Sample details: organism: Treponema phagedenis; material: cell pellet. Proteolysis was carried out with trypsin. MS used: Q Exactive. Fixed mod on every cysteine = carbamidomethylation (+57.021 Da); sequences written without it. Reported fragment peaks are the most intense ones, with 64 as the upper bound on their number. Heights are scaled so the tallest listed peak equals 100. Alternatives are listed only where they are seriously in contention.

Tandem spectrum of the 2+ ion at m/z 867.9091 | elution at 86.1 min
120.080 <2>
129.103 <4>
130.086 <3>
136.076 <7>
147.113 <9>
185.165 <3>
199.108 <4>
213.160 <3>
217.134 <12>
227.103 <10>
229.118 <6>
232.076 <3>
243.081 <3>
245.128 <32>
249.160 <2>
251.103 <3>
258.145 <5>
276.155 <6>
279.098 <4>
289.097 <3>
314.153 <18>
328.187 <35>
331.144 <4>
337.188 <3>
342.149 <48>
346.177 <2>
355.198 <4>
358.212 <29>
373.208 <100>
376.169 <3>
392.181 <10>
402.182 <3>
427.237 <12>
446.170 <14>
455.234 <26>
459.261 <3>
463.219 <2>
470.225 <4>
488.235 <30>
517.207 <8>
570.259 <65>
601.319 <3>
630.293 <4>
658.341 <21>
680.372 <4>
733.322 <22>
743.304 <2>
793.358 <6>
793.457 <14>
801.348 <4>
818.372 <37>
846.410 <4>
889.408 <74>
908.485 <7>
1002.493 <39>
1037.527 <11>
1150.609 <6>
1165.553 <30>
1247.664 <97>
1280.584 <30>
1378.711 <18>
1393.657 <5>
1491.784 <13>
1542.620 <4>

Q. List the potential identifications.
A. [-17.0265]-QMVLDYLACGIDPEK
Certainty: very high, 99%

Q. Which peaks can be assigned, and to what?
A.
ion	m/z
y1-H2O	129.103
y1-NH3	130.086
Y immonium	136.076
y1	147.113
int(VL-CO)	185.165
int(PE-CO)	199.108
int(VL)	213.160
int(PE)	227.103
int(LD)	229.118
int(AC)	232.076
b2	243.081
int(DY-CO)	251.103
y2-H2O	258.145
y2	276.155
int(DY)	279.098
int(ACG)	289.097
a3	314.153
int(VLD)	328.187
int(CGI)	331.144
b3	342.149
y3-H2O	355.198
y3	373.208
int(LDY)	392.181
int(LACG)	402.182
a4	427.237
int(CGID)	446.170
b4	455.234
int(DYLA)	463.219
y4-H2O	470.225
y4	488.235
b5	570.259
y5	601.319
y6	658.341
b6	733.322
y7-NH3	801.348
y7	818.372
b7	846.410
y8	889.408
y9	1002.493
y10	1165.553
y11	1280.584
y12	1393.657

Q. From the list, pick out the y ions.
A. y1, y2, y3, y4, y5, y6, y7, y8, y9, y10, y11 and y12.

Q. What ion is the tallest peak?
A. At m/z 373.208 the ion is y3, which denotes the last 3 residues (PEK), charge 1+.

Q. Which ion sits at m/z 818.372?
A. It is y7 at m/z 818.372: the last 7 residues (CGIDPEK), charge 1+.

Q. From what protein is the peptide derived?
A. Tryptophan--tRNA ligase (trpS, A0A0B7GX31, Treponema phagedenis), residues 65 to 79.